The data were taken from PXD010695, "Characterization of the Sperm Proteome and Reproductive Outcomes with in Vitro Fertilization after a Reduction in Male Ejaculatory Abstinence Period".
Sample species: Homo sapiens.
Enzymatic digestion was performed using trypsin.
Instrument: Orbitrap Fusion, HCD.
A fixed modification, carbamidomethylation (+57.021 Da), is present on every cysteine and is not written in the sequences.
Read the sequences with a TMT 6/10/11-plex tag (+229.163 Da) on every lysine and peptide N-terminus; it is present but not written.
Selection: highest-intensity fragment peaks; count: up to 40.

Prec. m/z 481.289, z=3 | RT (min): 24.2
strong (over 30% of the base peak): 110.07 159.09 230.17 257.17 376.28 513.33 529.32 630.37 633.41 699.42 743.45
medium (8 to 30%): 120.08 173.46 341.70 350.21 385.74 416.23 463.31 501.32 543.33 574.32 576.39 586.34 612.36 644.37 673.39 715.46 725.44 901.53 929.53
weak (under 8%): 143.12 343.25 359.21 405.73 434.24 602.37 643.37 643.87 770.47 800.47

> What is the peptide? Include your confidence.
1) EGLTLWHK	99%

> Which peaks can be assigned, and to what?
376.28 = y1 | 513.33 = y2 | 257.17 = y2(2+) | 699.42 = y3 | 350.21 = y3(2+) | 359.21 = b1 | 416.23 = b2 | 529.32 = b3 | 630.37 = b4 | 743.45 = b5 | 929.53 = b6 | 341.70 = y3-17(2+) | 612.36 = b4-18 | 725.44 = b5-18 | 501.32 = a3 | 602.37 = a4 | 715.46 = a5 | 901.53 = a6 | 110.07 = immonium H | 159.09 = immonium W | 230.17 = tag ion

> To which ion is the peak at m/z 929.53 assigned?
The signal at m/z 929.53 corresponds to b6, namely the first 6 residues (EGLTLW), charge 1+.